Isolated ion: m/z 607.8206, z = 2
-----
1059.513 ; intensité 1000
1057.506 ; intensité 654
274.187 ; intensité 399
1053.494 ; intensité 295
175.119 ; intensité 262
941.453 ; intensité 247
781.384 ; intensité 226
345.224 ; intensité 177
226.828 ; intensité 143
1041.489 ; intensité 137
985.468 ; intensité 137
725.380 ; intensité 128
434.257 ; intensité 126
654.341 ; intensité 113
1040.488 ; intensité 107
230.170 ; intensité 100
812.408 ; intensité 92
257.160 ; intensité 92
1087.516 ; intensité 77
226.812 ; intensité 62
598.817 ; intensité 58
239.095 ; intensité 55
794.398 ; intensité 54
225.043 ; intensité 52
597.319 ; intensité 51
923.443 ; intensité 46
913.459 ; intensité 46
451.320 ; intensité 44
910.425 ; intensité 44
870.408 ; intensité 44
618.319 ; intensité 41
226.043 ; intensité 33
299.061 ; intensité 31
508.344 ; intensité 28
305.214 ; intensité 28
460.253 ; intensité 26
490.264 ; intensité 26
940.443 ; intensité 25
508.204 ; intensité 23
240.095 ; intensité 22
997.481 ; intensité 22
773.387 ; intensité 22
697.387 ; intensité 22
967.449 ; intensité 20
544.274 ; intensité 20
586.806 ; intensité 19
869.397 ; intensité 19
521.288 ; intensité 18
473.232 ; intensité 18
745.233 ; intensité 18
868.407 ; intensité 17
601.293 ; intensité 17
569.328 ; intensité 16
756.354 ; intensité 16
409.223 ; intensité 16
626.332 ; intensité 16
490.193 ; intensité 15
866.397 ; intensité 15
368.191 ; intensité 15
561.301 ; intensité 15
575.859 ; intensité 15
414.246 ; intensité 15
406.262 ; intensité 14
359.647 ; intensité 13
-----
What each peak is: y2 = 274.187, y1 = 175.119, b6 = 941.453, y7 = 781.384, b4 = 725.380, b1 = 434.257, b3 = 654.341, b5 = 812.408, y2-NH3 = 257.160, precursor-H2O^2+ = 598.817, b5-H2O = 794.398, b2 = 597.319, b6-H2O = 923.443, a6 = 913.459, y6 = 618.319, whole tag = 305.214, y4 = 490.264, a4 = 697.387, y5-NH3 = 544.274, y4-NH3 = 473.232, y6-NH3 = 601.293, a2 = 569.328, y5 = 561.301, a1 = 406.262
Match: [TMTpro]-EYGASEVR
Confidence: very high
Molecular formula: C46[13C]7H84N12[15N]2O18 | Calculated monoisotopic mass: 1213.6264 Da | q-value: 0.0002

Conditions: The protease used was trypsin. Instrument: Orbitrap Fusion Lumos.